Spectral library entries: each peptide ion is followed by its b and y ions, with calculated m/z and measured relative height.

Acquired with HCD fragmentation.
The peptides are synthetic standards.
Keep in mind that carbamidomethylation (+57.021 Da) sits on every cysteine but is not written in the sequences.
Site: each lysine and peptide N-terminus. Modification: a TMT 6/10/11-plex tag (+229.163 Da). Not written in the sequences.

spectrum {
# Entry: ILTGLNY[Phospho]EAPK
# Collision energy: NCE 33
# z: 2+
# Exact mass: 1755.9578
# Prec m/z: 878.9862
m/e | Relative | ion
:-: | :-: | :-:
343.254 | 61 | b1
376.276 | 46 | y1
456.338 | 45 | b2
473.328 | 100 | y2
515.744 | 1 | y6++
544.366 | 35 | y3
557.386 | 32 | b3
614.407 | 15 | b4
673.408 | 10 | y4
727.492 | 18 | b5
841.534 | 11 | b6
916.438 | 8 | y5
1030.481 | 11 | y6
1084.564 | 6 | b7
1143.565 | 5 | y7
1200.586 | 15 | y8
1213.607 | 15 | b8
1284.644 | 27 | b9
1301.634 | 14 | y9
1414.718 | 14 | y10
}

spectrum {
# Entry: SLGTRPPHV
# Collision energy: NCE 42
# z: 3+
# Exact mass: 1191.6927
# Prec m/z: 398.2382
m/e | Relative | ion
:-: | :-: | :-:
118.086 | 8 | y1
255.145 | 15 | y2
317.202 | 40 | b1
352.198 | 6 | y3
372.732 | 100 | b5++
421.258 | 42 | b6++
430.286 | 19 | b2
449.251 | 6 | y4
469.785 | 8 | b7++
487.308 | 25 | b3
588.355 | 19 | b4
744.457 | 3 | b5
763.421 | 4 | y7
}

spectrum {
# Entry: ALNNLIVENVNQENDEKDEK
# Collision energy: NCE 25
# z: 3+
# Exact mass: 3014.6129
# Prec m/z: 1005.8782
m/e | Relative | ion
:-: | :-: | :-:
301.207 | 24 | b1
376.276 | 27 | y1
414.291 | 21 | b2
489.305 | 26 | y4++
505.318 | 86 | y2
528.334 | 13 | b3
553.827 | 100 | y5++
611.340 | 10 | y6++
620.345 | 8 | y3
642.377 | 20 | b4
668.361 | 29 | y7++
732.883 | 5 | y8++
755.461 | 35 | b5
796.912 | 16 | y9++
853.934 | 20 | y10++
868.545 | 42 | b6
903.468 | 8 | y11++
960.489 | 32 | y12++
967.614 | 23 | b7
977.603 | 4 | y4
1025.010 | 22 | y13++
1074.545 | 35 | y14++
1096.656 | 22 | b8
1106.646 | 6 | y5
1131.087 | 28 | y15++
1187.629 | 11 | y16++
1198.645 | 12 | b17++
1210.699 | 11 | b9
1221.673 | 4 | y6
1244.650 | 11 | y17++
1256.158 | 68 | b18++
1301.672 | 15 | y18++
1309.768 | 14 | b10
1320.679 | 18 | b19++
1335.716 | 11 | y7
1358.214 | 16 | y19++
1423.811 | 9 | b11
1464.758 | 8 | y8
1551.869 | 3 | b12
1680.912 | 4 | b13
1909.982 | 14 | b15
}

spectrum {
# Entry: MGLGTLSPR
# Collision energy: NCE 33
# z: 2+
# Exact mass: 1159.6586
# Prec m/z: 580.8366
m/e | Relative | ion
:-: | :-: | :-:
175.119 | 61 | y1
272.172 | 52 | y2
359.204 | 14 | y3
361.211 | 68 | b1
418.232 | 29 | b2
472.288 | 7 | y4
531.316 | 38 | b3
573.336 | 18 | y5
588.338 | 29 | b4
630.357 | 43 | y6
689.385 | 71 | b5
743.441 | 11 | y7
800.462 | 79 | y8
802.469 | 61 | b6
889.501 | 100 | b7
986.554 | 12 | b8
}

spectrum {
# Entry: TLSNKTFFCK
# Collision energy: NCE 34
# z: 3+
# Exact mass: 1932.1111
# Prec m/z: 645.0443
m/e | Relative | ion
:-: | :-: | :-:
331.218 | 1 | b1
501.821 | 1 | b5++
536.306 | 1 | y2
552.345 | 1 | b6++
625.879 | 2 | b7++
645.377 | 100 | b4
683.375 | 1 | y3
745.416 | 1 | y8++
801.958 | 1 | y9++
}

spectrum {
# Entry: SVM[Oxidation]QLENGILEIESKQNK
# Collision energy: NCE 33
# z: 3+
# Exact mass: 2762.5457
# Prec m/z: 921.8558
m/e | Relative | ion
:-: | :-: | :-:
317.202 | 40 | b1
376.276 | 60 | y1
416.271 | 40 | b2
490.319 | 40 | y2
531.837 | 100 | y5++
596.359 | 40 | y6++
618.377 | 40 | y3
652.901 | 80 | y7++
691.365 | 20 | b4
717.422 | 40 | y8++
773.964 | 40 | y9++
804.449 | 20 | b5
859.017 | 40 | y11++
933.491 | 20 | b6
980.559 | 40 | y13++
1037.101 | 20 | y14++
1062.667 | 40 | y5
1104.556 | 20 | b8
1191.710 | 20 | y6
}

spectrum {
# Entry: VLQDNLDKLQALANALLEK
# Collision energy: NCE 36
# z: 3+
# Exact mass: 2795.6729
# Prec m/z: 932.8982
m/e | Relative | ion
:-: | :-: | :-:
329.239 | 86 | b1
376.276 | 91 | y1
442.323 | 43 | b2
505.318 | 62 | y2
570.381 | 24 | b3
586.366 | 2 | y9++
618.402 | 65 | y3
685.408 | 68 | b4
692.914 | 58 | b8++
731.486 | 43 | y4
749.456 | 52 | b9++
802.524 | 33 | y5
813.485 | 100 | b10++
849.004 | 94 | b11++
885.566 | 72 | y12++
905.546 | 66 | b12++
912.535 | 12 | b6
916.567 | 43 | y6
941.064 | 42 | b13++
943.080 | 8 | y13++
987.604 | 53 | y7
998.086 | 50 | b14++
999.622 | 7 | y14++
1027.562 | 63 | b7
1033.604 | 42 | b15++
1056.643 | 30 | y15++
1090.146 | 19 | b16++
1100.688 | 26 | y8
1114.157 | 9 | y16++
1146.688 | 9 | b17++
1171.725 | 26 | y9
1178.186 | 9 | y17++
1211.209 | 6 | b18++
1234.728 | 21 | y18++
1299.783 | 17 | y10
1384.820 | 4 | b8
1412.867 | 9 | y11
1497.904 | 3 | b9
1625.963 | 3 | b10
1697.000 | 3 | b11
1770.125 | 1 | y12
1810.084 | 1 | b12
}

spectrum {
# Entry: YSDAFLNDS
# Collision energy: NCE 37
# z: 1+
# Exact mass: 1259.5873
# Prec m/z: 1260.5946
m/e | Relative | ion
:-: | :-: | :-:
393.234 | 16 | b1
480.266 | 9 | b2
595.292 | 100 | b3
666.330 | 43 | b4
813.398 | 29 | b5
926.482 | 5 | b6
1040.525 | 3 | b7
1155.552 | 4 | b8
}

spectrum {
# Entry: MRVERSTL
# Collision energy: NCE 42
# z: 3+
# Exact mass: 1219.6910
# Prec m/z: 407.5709
m/e | Relative | ion
:-: | :-: | :-:
132.102 | 65 | y1
233.150 | 21 | y2
259.160 | 100 | b2++
308.694 | 14 | b3++
320.182 | 3 | y3
361.211 | 78 | b1
373.215 | 95 | b4++
430.751 | 99 | y7++
451.266 | 11 | b5++
476.283 | 24 | y4
494.782 | 4 | b6++
517.312 | 7 | b2
545.305 | 8 | b7++
605.325 | 38 | y5
616.380 | 3 | b3
704.394 | 30 | y6
745.423 | 20 | b4
}

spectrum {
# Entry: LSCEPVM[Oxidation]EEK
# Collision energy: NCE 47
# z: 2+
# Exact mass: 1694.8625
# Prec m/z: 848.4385
m/e | Relative | ion
:-: | :-: | :-:
343.254 | 100 | b1
376.276 | 67 | y1
430.286 | 91 | b2
505.318 | 37 | y2
590.317 | 62 | b3
634.361 | 25 | y3
719.360 | 78 | b4
816.412 | 31 | b5
915.481 | 13 | b6
}

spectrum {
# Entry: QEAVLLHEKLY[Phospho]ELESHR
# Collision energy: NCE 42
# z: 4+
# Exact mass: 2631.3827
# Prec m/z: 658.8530
m/e | Relative | ion
:-: | :-: | :-:
175.119 | 37 | y1
312.178 | 7 | y2
321.172 | 2 | y5++
358.229 | 14 | b1
399.210 | 21 | y3
487.271 | 41 | b2
502.973 | 7 | b9+++
510.806 | 5 | b7++
528.253 | 7 | y4
540.668 | 2 | b10+++
558.308 | 75 | b3
575.327 | 6 | b8++
583.956 | 8 | y11+++
621.678 | 5 | b11+++
641.337 | 9 | y5
657.377 | 100 | b4
702.386 | 5 | b13+++
742.379 | 11 | y9++
770.461 | 55 | b5
806.900 | 9 | y10++
875.430 | 13 | y11++
883.545 | 22 | b6
931.972 | 3 | y12++
1013.409 | 6 | y7
1126.493 | 6 | y8
}